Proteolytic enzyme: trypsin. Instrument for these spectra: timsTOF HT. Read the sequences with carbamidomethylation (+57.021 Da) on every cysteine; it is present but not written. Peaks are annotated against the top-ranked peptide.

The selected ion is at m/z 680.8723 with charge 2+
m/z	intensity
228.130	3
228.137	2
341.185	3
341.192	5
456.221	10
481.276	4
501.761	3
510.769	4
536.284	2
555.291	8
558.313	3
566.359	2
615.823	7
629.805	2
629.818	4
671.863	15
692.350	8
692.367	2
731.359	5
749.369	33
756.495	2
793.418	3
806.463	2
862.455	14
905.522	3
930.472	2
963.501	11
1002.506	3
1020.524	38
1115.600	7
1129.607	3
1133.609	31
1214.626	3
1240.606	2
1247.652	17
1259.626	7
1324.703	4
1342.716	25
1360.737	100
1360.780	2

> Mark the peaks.
y(3)+ +HGK at 341.192; y(4)+ +D at 456.221; y(5)+ +V at 555.291; y(6)+ +H at 692.350; y(7)+ +G at 749.369; y(8)+ +I at 862.455; y(9)+ +T at 963.501; y(10)+ +G at 1020.524; y(11)+ +I at 1133.609; y(12)+ +N at 1247.652; b(2)+ +LN at 228.137; b(8)+ at 806.463; b(9)+ +V at 905.522; b(12)+ +DHG at 1214.626; y(7)-H2O+ at 731.359; y(10)-H2O+ at 1002.506; y(10)-H2O++ at 501.761; y(11)-H2O+ at 1115.600; y(12)-NH3++ at 615.823; b(5)-H2O+ at 481.276; prec-H2O++ at 671.863; prec+ at 1360.737

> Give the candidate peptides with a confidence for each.
LNIGTIGHVDHGK
How sure: confident

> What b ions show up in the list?
b2, b8, b9 and b12.

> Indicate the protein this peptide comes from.
Elongation factor Tu (tuf, A0A3M7TJ53), residues 13 to 25.